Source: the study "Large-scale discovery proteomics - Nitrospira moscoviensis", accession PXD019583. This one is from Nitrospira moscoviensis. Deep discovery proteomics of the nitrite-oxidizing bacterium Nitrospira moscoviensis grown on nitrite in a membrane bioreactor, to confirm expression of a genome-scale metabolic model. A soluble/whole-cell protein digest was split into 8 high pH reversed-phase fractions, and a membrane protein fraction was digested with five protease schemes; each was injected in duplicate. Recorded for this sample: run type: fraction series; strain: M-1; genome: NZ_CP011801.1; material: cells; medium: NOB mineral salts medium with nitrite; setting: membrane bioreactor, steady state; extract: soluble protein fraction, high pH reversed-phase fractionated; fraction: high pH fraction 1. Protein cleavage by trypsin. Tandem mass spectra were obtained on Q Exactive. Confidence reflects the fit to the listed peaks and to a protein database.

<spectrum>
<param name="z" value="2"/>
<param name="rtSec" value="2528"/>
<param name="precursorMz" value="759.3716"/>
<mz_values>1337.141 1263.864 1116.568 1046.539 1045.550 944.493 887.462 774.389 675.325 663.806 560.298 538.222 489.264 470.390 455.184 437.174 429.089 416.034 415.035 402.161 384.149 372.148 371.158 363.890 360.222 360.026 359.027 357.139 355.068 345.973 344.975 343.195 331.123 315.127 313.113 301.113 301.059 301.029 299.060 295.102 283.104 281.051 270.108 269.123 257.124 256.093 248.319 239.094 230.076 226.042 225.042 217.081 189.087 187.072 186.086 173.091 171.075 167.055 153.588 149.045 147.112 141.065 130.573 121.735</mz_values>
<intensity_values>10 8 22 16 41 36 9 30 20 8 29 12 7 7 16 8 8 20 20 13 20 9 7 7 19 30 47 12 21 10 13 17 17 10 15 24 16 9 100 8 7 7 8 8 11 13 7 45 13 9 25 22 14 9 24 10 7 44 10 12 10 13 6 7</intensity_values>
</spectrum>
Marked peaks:
y1 147.112
y3 360.222
y4 489.264
y5 560.298
y6 675.325
y7 774.389
y8 887.462
y9 944.493
y10 1045.550
y11 1116.568
b2 217.081
b4 331.123
b5 402.161
y3-NH3 343.195
b3-H2O 256.093
b4-H2O 313.113
b5-H2O 384.149
b6-H2O 455.184
a2 189.087
internal GGA 186.086
internal DGG 230.076
internal GGAA 257.124
internal DGGA 301.113
internal AEN 315.127
Best candidate: TDGGAATGIVDAENVK (confidence 0.99)
Molecular formula: C62H104N18O26 | Theoretical neutral mass: 1516.7369 Da | Mass error: -5.4 ppm | Backbone bonds with an ion: 12 of 15 | Protein: General secretion pathway protein F (gspF, A0A0K2GC48) | Residues: 11-26